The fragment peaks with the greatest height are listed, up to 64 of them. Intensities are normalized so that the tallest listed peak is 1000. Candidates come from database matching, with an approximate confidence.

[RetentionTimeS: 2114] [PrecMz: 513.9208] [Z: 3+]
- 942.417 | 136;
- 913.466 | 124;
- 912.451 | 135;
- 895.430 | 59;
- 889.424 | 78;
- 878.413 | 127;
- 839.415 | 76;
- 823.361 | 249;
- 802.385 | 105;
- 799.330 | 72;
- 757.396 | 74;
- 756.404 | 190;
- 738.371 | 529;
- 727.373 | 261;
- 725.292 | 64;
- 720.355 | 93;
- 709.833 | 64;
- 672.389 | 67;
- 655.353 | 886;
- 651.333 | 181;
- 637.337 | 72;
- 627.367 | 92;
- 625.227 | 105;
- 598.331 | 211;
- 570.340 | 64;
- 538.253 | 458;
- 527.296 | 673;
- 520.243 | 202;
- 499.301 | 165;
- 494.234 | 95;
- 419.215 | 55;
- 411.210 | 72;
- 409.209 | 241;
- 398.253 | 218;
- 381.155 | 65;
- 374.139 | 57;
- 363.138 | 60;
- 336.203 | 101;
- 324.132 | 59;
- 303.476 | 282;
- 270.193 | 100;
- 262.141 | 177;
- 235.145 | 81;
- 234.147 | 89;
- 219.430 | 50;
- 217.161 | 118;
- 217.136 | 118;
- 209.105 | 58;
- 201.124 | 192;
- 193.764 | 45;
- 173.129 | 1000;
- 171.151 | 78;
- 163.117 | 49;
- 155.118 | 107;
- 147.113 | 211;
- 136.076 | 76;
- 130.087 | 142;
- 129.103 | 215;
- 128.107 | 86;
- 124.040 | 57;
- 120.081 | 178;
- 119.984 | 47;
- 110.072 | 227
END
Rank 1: RLQEAGM[Oxidation]SIEFDK - almost certain, 99%
PTMs: oxidation on M7
Chemical formula: C65H106N18O23S
Precursor error: +0.4 ppm
Backbone bonds with an ion: 11 of 12
Peak identities:
y1	147.113
y2	262.141
y3	409.209
y4	538.253
y5	651.333
y6	738.371
y8	942.417
b2	270.193
b3	398.253
b4	527.296
b5	598.331
b6	655.353
b7	802.385
b8	889.424
y1-18	129.103
y1-17	130.087
y4-18	520.243
y6-18	720.355
b6-18	637.337
a4	499.301
a5	570.340
internal-SI-28	173.129
internal-SI	201.124
Imm-F	120.081

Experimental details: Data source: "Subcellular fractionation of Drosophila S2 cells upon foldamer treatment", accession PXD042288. Sample organism: Drosophila melanogaster. Sample details: material: cultured cells; medium: Schneider's Drosophila medium; time: 48 h. Protease for the digest: trypsin. MS2 spectra: HCD, acquired on Q Exactive HF.